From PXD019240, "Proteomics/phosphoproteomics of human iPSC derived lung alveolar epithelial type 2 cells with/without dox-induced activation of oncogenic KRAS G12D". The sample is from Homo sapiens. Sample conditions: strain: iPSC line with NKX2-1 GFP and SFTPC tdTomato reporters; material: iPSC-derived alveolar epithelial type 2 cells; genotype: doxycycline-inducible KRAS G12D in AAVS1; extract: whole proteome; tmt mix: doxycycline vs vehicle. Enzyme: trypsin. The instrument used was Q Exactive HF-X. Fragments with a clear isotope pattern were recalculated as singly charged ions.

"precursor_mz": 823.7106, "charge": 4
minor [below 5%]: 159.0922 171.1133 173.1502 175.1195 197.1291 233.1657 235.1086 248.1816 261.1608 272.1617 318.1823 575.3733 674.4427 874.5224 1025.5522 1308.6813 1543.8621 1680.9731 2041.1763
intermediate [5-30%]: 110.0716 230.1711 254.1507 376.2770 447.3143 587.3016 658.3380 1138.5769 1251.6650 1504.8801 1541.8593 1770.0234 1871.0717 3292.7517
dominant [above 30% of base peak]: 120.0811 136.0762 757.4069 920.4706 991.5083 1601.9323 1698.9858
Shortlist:
1. [TMT6plex]-ENNAVYAFLGLTAPPGSK[TMT6plex]EAEVQAK[TMT6plex] - 99%
Modified residues: a TMT 6/10/11-plex tag on the N-terminus, a TMT 6/10/11-plex tag on K18 and a TMT 6/10/11-plex tag on K25
Elemental formula: C140[13C]12H242N33[15N]3O44
Error: +0.4 ppm
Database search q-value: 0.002
Protein: Adapter SH3BGRL (SH3BGRL, O75368)
Observed mass: 3290.813 Da
Stretches of unproven order: E1-N3, G16-E19, A20-E21
Identified fragments:
376.2770	y_1
447.3143	y_2
575.3733	y_3
674.4427	y_4
874.5224	y_6
1504.8801	y_10
1601.9323	y_11
1698.9858	y_12
1770.0234	y_13
1871.0717	y_14
2041.1763	y_16
587.3016	b_3
658.3380	b_4
757.4069	b_5
920.4706	b_6
991.5083	b_7
1138.5769	b_8
1251.6650	b_9
1308.6813	b_10
1680.9731	y_12-H2O
171.1133	int(AV)
233.1657	int(FL-CO)
235.1086	int(YA)
254.1507	int(GLT-H2O)
261.1608	int(FL)
272.1617	int(GLT)
318.1823	int(FLG)
120.0811	F immonium
136.0762	Y immonium
230.1711	intact tag